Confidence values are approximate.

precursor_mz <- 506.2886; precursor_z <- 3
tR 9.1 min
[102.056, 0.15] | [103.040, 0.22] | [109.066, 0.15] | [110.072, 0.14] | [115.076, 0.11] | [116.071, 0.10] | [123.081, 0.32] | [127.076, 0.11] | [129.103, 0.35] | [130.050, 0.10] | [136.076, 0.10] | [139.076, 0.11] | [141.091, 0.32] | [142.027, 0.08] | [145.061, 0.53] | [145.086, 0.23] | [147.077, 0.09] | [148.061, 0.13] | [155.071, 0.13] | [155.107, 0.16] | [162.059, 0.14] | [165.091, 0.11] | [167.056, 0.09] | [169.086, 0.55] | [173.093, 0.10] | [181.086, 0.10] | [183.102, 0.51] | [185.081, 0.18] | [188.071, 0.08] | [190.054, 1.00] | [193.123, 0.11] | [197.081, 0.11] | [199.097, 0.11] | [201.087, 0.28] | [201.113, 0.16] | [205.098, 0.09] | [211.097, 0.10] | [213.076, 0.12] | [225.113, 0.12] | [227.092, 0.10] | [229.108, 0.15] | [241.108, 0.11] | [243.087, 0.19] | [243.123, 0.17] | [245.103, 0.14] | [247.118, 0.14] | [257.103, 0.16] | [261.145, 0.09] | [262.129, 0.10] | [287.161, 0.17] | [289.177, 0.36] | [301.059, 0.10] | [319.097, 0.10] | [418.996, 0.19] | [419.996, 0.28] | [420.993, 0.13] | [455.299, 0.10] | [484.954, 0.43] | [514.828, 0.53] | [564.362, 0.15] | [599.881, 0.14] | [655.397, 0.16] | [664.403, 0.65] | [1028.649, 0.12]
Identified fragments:
- y9, 1028.65
- y9^2, 514.83
- y10^2, 564.36
- y11^2, 599.88
- y12^2, 664.40
- b1, 190.05
- b2, 319.10
- y1-18, 102.06
- y2-18, 173.09
- y12-18^2, 655.40
- a1, 162.06
- p-64^3, 484.95
Suggested sequence: [+42.0106]-M[+15.9949]EAVPEKKKKVAT (prob. 0.90)
Theoretical neutral mass: 1515.8331 Da; Matched intensity: 29%; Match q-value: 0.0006; Protein's organism: Mus musculus; Neutral mass: 1515.844 Da

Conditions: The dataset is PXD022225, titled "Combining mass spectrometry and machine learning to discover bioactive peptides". Taxon: Mus musculus. Recorded for this sample: material: brain; strain: C57BL/KS; genotype: Lepr db/+; health: lean control; time: age 15 weeks. A protease was not used on the sample before the peptides were measured. Acquired with HCD fragmentation.